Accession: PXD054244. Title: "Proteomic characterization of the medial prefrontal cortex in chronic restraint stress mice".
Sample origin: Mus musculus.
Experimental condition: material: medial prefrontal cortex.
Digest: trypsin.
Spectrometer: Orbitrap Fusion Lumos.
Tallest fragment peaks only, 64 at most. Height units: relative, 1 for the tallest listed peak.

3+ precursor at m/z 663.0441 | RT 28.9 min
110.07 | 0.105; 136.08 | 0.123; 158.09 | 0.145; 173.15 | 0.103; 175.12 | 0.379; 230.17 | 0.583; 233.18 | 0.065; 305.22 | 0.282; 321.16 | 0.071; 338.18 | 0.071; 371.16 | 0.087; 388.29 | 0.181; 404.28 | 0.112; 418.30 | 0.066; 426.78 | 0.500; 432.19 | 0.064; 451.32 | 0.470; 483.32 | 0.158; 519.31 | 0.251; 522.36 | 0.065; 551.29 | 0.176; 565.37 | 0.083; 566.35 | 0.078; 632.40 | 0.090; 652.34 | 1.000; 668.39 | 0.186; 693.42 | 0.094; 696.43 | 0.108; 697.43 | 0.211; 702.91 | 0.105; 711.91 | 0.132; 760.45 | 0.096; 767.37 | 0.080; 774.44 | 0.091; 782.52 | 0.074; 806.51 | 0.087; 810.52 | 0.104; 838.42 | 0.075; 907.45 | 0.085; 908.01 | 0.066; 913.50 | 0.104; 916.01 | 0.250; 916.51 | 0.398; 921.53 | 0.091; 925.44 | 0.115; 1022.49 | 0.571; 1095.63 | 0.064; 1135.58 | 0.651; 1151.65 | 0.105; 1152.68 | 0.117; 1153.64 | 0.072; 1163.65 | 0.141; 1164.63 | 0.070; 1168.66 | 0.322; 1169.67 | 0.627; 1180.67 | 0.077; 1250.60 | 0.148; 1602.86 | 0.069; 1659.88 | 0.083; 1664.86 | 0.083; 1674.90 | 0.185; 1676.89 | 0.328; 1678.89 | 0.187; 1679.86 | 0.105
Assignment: [TMTpro]-K[TMTpro]DLPSADSVQYR - confident
Molecular formula: C75[13C]14H145N19[15N]4O27; Precursor error: +3.7 ppm; Intensity explained: 41%; From protein: MKIAA0225 protein (Nup205, Q6ZQG1); Protein positions: 630-641; Neutral mass: 1986.110 Da
Assigned peaks:
- 175.12: y_1
- 338.18: y_2
- 652.34: y_5
- 767.37: y_6
- 925.44: y_8
- 1022.49: y_9
- 1135.58: y_10
- 1250.60: y_11
- 426.78: b_2(2+)
- 483.32: b_3(2+)
- 668.39: b_7(2+)
- 711.91: b_8(2+)
- 158.09: y_1-NH3
- 321.16: y_2-NH3
- 566.35: b_5-H2O(2+)
- 702.91: b_8-H2O(2+)
- 371.16: internal PSAD
- 136.08: immonium Y
- 305.22: cleaved tag